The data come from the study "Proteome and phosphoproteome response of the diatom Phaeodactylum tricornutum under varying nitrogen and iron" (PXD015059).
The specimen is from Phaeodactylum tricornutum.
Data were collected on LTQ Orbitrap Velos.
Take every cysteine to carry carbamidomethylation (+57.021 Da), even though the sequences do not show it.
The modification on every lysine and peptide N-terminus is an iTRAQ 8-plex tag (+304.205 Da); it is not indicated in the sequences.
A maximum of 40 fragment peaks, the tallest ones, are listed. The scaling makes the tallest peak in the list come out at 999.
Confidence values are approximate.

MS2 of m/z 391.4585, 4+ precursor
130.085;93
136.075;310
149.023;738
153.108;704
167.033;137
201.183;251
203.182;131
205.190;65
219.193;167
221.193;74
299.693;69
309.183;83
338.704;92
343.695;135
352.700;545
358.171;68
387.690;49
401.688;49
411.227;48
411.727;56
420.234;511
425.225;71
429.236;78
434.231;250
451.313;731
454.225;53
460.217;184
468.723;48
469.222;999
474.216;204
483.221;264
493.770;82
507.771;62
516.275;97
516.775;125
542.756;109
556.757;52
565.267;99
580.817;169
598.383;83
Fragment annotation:
| m/z | ion |
|---|---|
| 136.075 | imm. Y |
| 299.693 | y(2)^2 |
| 309.183 | b(3)-H3PO4^2 |
| 352.700 | b(4)-H3PO4^2 |
| 358.171 | b(3)^2 |
| 401.688 | b(4)^2 |
| 434.231 | b(5)-H3PO4^2 |
| 451.313 | y(1) |
| 474.216 | b(5)-H2O^2 |
| 483.221 | b(5)^2 |
| 507.771 | b(6)-H3PO4^2 |
| 556.757 | b(6)^2 |
| 598.383 | y(2) |
Best match: S[+79.9663]RSSYFK
Reliability: 0.55
Alternatives: SRS[+79.9663]SYFK - 0.35; SRSS[+79.9663]YFK - 0.05
Too few site-determining ions to place the modification firmly.